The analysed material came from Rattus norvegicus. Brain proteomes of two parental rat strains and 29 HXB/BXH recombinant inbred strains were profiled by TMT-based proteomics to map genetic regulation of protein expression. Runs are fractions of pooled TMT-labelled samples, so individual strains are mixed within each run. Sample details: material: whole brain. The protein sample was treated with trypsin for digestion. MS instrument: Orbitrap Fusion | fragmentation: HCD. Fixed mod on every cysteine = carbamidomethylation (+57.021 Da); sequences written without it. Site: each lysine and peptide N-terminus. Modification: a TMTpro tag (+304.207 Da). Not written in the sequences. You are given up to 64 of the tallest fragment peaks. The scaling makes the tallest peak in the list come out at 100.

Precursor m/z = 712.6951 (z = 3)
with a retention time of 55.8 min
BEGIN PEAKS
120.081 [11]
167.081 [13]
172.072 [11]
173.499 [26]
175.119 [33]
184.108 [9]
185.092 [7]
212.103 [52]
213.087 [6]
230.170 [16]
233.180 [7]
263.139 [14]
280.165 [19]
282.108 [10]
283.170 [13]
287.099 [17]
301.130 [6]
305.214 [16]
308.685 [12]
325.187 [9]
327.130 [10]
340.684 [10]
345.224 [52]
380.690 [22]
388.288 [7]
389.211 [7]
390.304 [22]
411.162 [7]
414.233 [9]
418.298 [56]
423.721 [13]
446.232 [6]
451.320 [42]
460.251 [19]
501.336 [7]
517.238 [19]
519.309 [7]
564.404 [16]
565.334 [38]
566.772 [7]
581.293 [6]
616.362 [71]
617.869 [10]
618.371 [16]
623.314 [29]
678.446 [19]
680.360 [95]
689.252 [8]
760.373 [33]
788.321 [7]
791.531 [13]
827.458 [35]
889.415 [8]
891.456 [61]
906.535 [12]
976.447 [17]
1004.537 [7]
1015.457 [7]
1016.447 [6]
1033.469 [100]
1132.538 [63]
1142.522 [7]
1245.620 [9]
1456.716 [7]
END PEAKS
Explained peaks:
* 175.12 = y1
* 184.11 = internal-PN-CO
* 185.09 = internal-DP-CO
* 212.10 = internal-PN
* 213.09 = internal-DP
* 301.13 = internal-HY
* 305.21 = cleaved tag
* 325.19 = internal-PNI
* 327.13 = internal-DPN
* 345.22 = y3
* 380.69 = y6(2+)
* 390.30 = a1
* 411.16 = internal-GSEH
* 418.30 = b1
* 460.25 = y4
* 501.34 = b2-CH4SO
* 517.24 = y9(2+)
* 565.33 = b2
* 566.77 = y10(2+)
* 616.36 = b3-CH4SO
* 623.31 = y5
* 680.36 = b3
* 760.37 = y6
* 827.46 = b5-CH4SO
* 889.42 = y7
* 891.46 = b5
* 976.45 = y8
* 1004.54 = b6
* 1015.46 = y9-H2O
* 1016.45 = y9-NH3
* 1033.47 = y9
* 1132.54 = y10
* 1245.62 = y11
* 1456.72 = y13
Proposed peptides:
  IM(+15.99)DPNIVGSEHYDVAR (99%)
Monoisotopic mass: 2135.0642 Da
Precursor mass error: -0.3 ppm
Intensity explained: 71%
Backbone bonds with an ion: 13 of 15
Observed mass: 2135.063 Da
Residues the ladder does not order: P4-N5, V14-A15